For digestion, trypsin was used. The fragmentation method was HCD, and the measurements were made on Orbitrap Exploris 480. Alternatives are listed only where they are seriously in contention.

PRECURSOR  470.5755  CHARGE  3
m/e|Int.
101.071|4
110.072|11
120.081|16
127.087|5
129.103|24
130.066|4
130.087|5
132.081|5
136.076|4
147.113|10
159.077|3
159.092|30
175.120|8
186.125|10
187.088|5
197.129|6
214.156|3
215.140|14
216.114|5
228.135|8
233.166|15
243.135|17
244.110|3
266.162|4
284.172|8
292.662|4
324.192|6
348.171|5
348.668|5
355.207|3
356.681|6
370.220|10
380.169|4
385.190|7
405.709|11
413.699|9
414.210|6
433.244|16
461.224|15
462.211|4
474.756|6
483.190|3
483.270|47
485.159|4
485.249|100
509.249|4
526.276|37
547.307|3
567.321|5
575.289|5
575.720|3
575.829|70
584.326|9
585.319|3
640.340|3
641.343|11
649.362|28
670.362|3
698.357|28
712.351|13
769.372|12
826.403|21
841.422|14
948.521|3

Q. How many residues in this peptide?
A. The peptide is 14 residues long.

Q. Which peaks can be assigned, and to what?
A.
  147.113 y1 +K
  284.172 y2 +H
  355.207 y3 +A
  526.276 y5 +GN
  712.351 y6 +W
  356.681 y6^2+
  769.372 y7 +G
  385.190 y7^2+
  826.403 y8 +G
  413.699 y8^2+
  370.220 b4
  485.249 b5 +D
  584.326 b6 +V
  292.662 b6^2+
  641.343 b7 +G
  698.357 b8 +G
  129.103 y1-H2O
  130.087 y1-NH3
  266.162 y2-H2O
  509.249 y5-NH3
  348.171 y6-NH3^2+
  670.362 a8
  216.114 int. GW-CO
  244.110 int. GW
  380.169 int. GNAH
  110.072 imm(H)
  159.092 imm(W)

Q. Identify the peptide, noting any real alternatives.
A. RAAADVGGWGNAHK
Confidence: 99%

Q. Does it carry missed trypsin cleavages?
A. The chain stayed uncut after R1, which makes 1.

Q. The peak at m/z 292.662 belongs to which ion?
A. For m/z 292.662, the assignment is b6^2+: the first 6 residues (RAAADV), charge 2+.